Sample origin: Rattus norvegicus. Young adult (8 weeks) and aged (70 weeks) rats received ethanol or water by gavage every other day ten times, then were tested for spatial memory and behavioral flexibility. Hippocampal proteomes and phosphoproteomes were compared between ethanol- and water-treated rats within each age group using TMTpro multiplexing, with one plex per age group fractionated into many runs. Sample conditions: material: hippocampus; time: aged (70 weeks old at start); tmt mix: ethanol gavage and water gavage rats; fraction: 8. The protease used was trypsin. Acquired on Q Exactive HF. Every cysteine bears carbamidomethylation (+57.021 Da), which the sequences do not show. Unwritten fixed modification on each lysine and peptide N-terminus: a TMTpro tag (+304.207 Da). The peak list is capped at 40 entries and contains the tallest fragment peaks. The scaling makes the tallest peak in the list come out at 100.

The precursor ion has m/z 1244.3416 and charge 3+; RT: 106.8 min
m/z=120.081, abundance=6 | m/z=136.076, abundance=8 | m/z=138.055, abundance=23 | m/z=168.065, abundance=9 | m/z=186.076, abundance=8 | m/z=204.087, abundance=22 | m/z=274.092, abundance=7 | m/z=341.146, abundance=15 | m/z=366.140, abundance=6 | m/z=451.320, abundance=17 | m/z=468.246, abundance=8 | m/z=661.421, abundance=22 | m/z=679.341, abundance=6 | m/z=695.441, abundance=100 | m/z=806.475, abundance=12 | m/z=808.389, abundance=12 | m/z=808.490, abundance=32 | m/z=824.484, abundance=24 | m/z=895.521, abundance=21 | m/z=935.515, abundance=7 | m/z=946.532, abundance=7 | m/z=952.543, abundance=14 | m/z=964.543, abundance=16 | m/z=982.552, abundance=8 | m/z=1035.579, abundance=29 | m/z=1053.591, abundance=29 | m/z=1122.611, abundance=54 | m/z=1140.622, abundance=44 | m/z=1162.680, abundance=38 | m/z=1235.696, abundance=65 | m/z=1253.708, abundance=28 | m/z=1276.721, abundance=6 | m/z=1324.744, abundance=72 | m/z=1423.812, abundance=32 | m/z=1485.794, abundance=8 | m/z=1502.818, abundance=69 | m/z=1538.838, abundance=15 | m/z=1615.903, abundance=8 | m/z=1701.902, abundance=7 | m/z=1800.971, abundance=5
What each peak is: {"451.32": "y1", "695.44": "y3", "824.48": "y4", "952.54": "y5", "1162.68": "y7", "1276.72": "y8", "1502.82": "y10", "1615.90": "y11", "661.42": "b4", "808.49": "b5", "895.52": "b6", "982.55": "b7", "1053.59": "b8", "1140.62": "b9", "1253.71": "b10", "1324.74": "b11", "1423.81": "b12", "1538.84": "b13", "1701.90": "b14", "1800.97": "b15", "806.48": "y4-H2O", "935.52": "y5-NH3", "1485.79": "y10-NH3", "964.54": "b7-H2O", "1035.58": "b8-H2O", "1122.61": "b9-H2O", "1235.70": "b10-H2O", "341.15": "internal PEN", "468.25": "internal PLQE", "679.34": "internal PENPLQ", "120.08": "immonium F", "136.08": "immonium Y"}
Call: SVGLFSSASLAVDYVDSLLPENPLQEPFK 0.99
Modified residues: only the fixed ones
Theoretical neutral mass: 3730.0002 Da
Bonds covered: 20 of 28
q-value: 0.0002
Protein: Methylsterol monooxygenase 1 (Msmo1, O35532)
Residues: 6-34
Species: Rattus norvegicus
Measured neutral mass: 3730.003 Da
Order taken from the database: S1-L4, D16-L18, P20-E21, P23-L24, P27-F28